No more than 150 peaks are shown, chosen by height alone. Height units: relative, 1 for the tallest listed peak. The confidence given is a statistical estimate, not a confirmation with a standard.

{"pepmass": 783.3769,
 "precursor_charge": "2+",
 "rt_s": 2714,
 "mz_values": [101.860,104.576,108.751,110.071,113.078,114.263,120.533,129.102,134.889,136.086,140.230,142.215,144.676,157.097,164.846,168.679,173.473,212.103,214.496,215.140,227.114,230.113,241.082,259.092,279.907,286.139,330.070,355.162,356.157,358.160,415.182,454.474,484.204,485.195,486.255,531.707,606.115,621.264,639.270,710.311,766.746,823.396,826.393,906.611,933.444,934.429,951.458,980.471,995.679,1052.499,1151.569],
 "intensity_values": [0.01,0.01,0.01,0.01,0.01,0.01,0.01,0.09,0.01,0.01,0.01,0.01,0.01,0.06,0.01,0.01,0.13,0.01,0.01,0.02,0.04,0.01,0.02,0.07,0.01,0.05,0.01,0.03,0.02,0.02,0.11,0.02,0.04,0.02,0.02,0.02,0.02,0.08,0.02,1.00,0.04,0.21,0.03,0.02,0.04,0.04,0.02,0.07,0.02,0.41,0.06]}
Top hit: GVEEVTQIPQEEHA [99%]
Formula: C66H104N18O26 | Calculated monoisotopic mass: 1564.7369 Da | Precursor mass error: +1.5 ppm | Intensity explained: 81% | Bond coverage: 10 of 13 | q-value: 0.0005 | Protein's organism: Homo sapiens | Measured neutral mass: 1564.739 Da
Peaks accounted for: y_2 = 227.114; y_3 = 356.157; y_4 = 485.195; y_6 = 710.311; y_7 = 823.396; y_8 = 951.458; y_9 = 1052.499; y_10 = 1151.569; b_2 = 157.097; b_3 = 286.139; b_4 = 415.182; y_8-18 = 933.444; y_8-17 = 934.429; a_2 = 129.102; TQ-18 internal = 212.103; TQ internal = 230.113; EE-18 internal = 241.082; EE internal = 259.092; PQE internal = 355.162; VEE internal = 358.160; PQEE internal = 484.204; PQEEH internal = 621.264; imm H = 110.071

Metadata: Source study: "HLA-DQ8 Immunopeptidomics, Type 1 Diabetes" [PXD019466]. Biological source: Homo sapiens. Peptides presented by HLA-DQ8 were immunopurified from one EBV-transformed B lymphoblastoid cell line to identify linear, spliced and modified peptides. The design is a single sample split into HPLC fractions, with no comparison between conditions. Sample details: material: B lymphoblastoid cells (EBV-transformed), HLA-DQ8 immunopurified peptides; extract: anti-HLA-DQ immunoaffinity, acid elution. Enzyme field: none; sample not digested. Instrument = Orbitrap Fusion.